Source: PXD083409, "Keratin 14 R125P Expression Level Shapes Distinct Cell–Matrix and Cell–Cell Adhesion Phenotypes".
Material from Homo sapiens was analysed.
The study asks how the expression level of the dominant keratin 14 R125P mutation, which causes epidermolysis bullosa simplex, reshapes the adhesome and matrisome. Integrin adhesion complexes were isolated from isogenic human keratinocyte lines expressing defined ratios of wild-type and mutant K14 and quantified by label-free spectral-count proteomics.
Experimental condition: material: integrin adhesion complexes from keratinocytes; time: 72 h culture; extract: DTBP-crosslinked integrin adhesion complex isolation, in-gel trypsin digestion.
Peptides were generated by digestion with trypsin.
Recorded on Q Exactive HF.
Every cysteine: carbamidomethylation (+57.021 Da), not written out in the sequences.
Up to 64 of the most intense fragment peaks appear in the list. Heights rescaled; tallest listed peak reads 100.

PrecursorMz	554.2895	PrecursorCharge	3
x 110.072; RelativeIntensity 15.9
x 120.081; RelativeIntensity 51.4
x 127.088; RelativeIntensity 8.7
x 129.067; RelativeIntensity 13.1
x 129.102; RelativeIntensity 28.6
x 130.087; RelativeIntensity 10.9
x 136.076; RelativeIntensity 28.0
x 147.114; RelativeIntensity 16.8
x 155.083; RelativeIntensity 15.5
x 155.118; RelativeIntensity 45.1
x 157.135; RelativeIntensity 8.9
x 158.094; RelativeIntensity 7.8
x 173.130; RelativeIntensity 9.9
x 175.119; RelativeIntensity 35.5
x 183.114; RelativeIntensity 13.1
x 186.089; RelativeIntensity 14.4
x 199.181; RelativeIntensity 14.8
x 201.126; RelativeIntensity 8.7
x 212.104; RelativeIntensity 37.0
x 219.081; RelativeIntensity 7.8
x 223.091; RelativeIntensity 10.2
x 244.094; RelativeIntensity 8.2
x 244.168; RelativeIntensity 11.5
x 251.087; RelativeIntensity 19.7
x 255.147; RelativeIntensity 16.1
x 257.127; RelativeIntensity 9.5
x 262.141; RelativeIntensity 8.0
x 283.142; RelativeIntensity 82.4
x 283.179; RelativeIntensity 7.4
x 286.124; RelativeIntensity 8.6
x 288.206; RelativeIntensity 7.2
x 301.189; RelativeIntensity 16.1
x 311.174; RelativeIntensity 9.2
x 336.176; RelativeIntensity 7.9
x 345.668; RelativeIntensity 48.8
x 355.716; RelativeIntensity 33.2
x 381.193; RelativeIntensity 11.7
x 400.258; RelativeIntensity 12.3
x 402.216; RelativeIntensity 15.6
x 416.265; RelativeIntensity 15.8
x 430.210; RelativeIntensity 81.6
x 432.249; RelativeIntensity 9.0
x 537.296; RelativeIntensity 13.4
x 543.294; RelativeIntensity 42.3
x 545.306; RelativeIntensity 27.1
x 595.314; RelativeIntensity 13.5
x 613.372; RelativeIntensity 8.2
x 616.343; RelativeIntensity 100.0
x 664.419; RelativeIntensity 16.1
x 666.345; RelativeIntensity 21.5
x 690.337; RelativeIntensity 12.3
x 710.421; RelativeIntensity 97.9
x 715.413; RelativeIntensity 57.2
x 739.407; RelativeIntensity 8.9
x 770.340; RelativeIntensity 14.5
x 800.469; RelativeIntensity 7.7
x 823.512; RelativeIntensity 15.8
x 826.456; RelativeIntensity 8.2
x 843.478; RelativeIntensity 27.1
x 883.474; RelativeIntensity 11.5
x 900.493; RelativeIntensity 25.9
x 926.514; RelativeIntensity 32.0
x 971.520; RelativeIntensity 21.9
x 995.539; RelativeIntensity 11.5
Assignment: [Delta:H(2)C(2)]-AGGAFLM[Oxidation]AGQVAEQLR
Confidence in the match: 90%
Next best: none in contention
Precursor mass error: +3.8 ppm; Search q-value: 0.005; Protein match: Laminin subunit beta-3 (LAMB3, Q13751); Position in protein: 825-840; Residues the ladder does not order: A1-G2
Peak identities:
x 110.072; RelativeIntensity 15.9; assignment ?
x 120.081; RelativeIntensity 51.4; assignment imm. F
x 127.088; RelativeIntensity 8.7; assignment a2
x 129.067; RelativeIntensity 13.1; assignment internal-GA
x 129.102; RelativeIntensity 28.6; assignment ?
x 130.087; RelativeIntensity 10.9; assignment ?
x 136.076; RelativeIntensity 28.0; assignment ?
x 147.114; RelativeIntensity 16.8; assignment ?
x 155.083; RelativeIntensity 15.5; assignment b2
x 155.118; RelativeIntensity 45.1; assignment ?
x 157.135; RelativeIntensity 8.9; assignment ?
x 158.094; RelativeIntensity 7.8; assignment y1-NH3
x 173.130; RelativeIntensity 9.9; assignment ?
x 175.119; RelativeIntensity 35.5; assignment y1
x 183.114; RelativeIntensity 13.1; assignment ?
x 186.089; RelativeIntensity 14.4; assignment internal-GQ
x 199.181; RelativeIntensity 14.8; assignment ?
x 201.126; RelativeIntensity 8.7; assignment ?
x 212.104; RelativeIntensity 37.0; assignment b3
x 219.081; RelativeIntensity 7.8; assignment internal-M[Oxidation]A
x 223.091; RelativeIntensity 10.2; assignment ?
x 244.094; RelativeIntensity 8.2; assignment ?
x 244.168; RelativeIntensity 11.5; assignment ?
x 251.087; RelativeIntensity 19.7; assignment ?
x 255.147; RelativeIntensity 16.1; assignment a4
x 257.127; RelativeIntensity 9.5; assignment internal-AGQ
x 262.141; RelativeIntensity 8.0; assignment ?
x 283.142; RelativeIntensity 82.4; assignment b4
x 283.179; RelativeIntensity 7.4; assignment ?
x 286.124; RelativeIntensity 8.6; assignment ?
x 288.206; RelativeIntensity 7.2; assignment y2
x 301.189; RelativeIntensity 16.1; assignment ?
x 311.174; RelativeIntensity 9.2; assignment ?
x 336.176; RelativeIntensity 7.9; assignment ?
x 345.668; RelativeIntensity 48.8; assignment ?
x 355.716; RelativeIntensity 33.2; assignment ?
x 381.193; RelativeIntensity 11.7; assignment ?
x 400.258; RelativeIntensity 12.3; assignment ?
x 402.216; RelativeIntensity 15.6; assignment a5
x 416.265; RelativeIntensity 15.8; assignment y3
x 430.210; RelativeIntensity 81.6; assignment b5
x 432.249; RelativeIntensity 9.0; assignment ?
x 537.296; RelativeIntensity 13.4; assignment ?
x 543.294; RelativeIntensity 42.3; assignment b6
x 545.306; RelativeIntensity 27.1; assignment y4
x 595.314; RelativeIntensity 13.5; assignment ?
x 613.372; RelativeIntensity 8.2; assignment ?
x 616.343; RelativeIntensity 100.0; assignment y5
x 664.419; RelativeIntensity 16.1; assignment ?
x 666.345; RelativeIntensity 21.5; assignment ?
x 690.337; RelativeIntensity 12.3; assignment b7
x 710.421; RelativeIntensity 97.9; assignment ?
x 715.413; RelativeIntensity 57.2; assignment y6
x 739.407; RelativeIntensity 8.9; assignment ?
x 770.340; RelativeIntensity 14.5; assignment ?
x 800.469; RelativeIntensity 7.7; assignment ?
x 823.512; RelativeIntensity 15.8; assignment ?
x 826.456; RelativeIntensity 8.2; assignment ?
x 843.478; RelativeIntensity 27.1; assignment y7
x 883.474; RelativeIntensity 11.5; assignment y8-NH3
x 900.493; RelativeIntensity 25.9; assignment y8
x 926.514; RelativeIntensity 32.0; assignment ?
x 971.520; RelativeIntensity 21.9; assignment ?
x 995.539; RelativeIntensity 11.5; assignment ?